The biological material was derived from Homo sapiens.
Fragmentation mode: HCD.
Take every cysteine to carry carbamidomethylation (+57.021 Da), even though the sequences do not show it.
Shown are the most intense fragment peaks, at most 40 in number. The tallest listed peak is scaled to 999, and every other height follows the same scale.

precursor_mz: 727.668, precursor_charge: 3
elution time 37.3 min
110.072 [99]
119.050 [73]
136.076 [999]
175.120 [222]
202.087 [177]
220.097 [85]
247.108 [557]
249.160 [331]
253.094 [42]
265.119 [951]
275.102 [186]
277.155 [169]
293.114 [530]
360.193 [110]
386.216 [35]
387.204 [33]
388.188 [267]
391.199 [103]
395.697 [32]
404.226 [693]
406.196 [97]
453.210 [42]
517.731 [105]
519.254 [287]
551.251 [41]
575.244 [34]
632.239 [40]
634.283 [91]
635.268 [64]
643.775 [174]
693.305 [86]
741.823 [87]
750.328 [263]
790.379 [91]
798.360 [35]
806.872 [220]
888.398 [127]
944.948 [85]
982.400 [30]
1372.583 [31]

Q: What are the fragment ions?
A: immonium H (110.072), immonium Y (136.076), y1 (175.120), int YL-CO (249.160), int HD (253.094), a2 (265.119), b2-H2O (275.102), int YL (277.155), b2 (293.114), y3-H2O (386.216), y3-NH3 (387.204), b3-H2O (388.188), int YLN (391.199), y6(2+) (395.697), y3 (404.226), b3 (406.196), y7(2+) (453.210), y8(2+) (517.731), y4 (519.254), b4-H2O (551.251), y9(2+) (575.244), y5 (634.283), y10-NH3(2+) (635.268), y10(2+) (643.775), y11(2+) (693.305), y12-NH3(2+) (741.823), y12(2+) (750.328), y6 (790.379), y13-NH3(2+) (798.360), y13(2+) (806.872), y14(2+) (888.398), y15(2+) (944.948)

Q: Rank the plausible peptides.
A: EYLYLNVHDEDRDDQTR [almost certain]